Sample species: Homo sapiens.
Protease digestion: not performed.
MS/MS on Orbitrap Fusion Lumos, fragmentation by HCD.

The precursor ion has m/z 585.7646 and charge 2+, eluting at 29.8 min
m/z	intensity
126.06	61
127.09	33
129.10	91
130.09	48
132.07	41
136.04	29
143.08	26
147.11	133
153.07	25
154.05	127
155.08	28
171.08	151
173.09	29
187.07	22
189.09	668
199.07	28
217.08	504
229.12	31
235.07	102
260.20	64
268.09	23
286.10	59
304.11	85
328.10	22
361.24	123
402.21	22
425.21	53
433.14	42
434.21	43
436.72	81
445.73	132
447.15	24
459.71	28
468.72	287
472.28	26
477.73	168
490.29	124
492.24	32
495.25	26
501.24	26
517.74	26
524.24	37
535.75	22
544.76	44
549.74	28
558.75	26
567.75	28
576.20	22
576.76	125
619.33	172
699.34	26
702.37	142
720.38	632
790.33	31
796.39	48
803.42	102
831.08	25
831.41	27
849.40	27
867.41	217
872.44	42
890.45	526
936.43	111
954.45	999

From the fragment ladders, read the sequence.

Precursor m/z 585.7646, charge 2+, neutral mass 1169.515 Da.

y ions: C-terminus first, starting mass water plus a proton (19.018):
y1 147.11: +128.09 = K
y2 260.20: +113.09 = L/I
y3 361.24: +101.04 = T
y4 490.29: +129.05 = E
y5 619.33: +129.04 = E
y6 720.38: +101.05 = T
y7 867.41: +147.03 = M(+15.99)
y8 954.45: +87.04 = S
Last y ion to MH+: 216.07 = maybe D + T, or E + S; order not shown

Starting from a proton (1.007), the b series reads from the N-terminus:
b2 217.08: +216.07 = maybe D + T, or E + S; order not shown
b3 304.11: +87.03 = S

The steps fix <216.07>SM(ox)TEETLK, where a mass stands for residues that they leave open. L = Leu or Ile.

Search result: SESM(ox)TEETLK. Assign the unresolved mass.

- SE: calculated 216.075, observed 216.07
Its calculated mass is 1169.512 Da, and the precursor gives 1169.515.

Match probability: 99%
Marked peaks:
147.11: y1
260.20: y2
361.24: y3
490.29: y4
619.33: y5
720.38: y6
867.41: y7
434.21: y7^2
954.45: y8
477.73: y8^2
217.08: b2
304.11: b3
129.10: y1-H2O
130.09: y1-NH3
472.28: y4-H2O
702.37: y6-H2O
803.42: y7-CH4SO
849.40: y7-H2O
402.21: y7-CH4SO^2
425.21: y7-H2O^2
890.45: y8-CH4SO
936.43: y8-H2O
445.73: y8-CH4SO^2
468.72: y8-H2O^2
199.07: b2-H2O
286.10: b3-H2O
433.14: b4-H2O
189.09: a2
576.76: p-H2O^2
235.07: int SM(ox)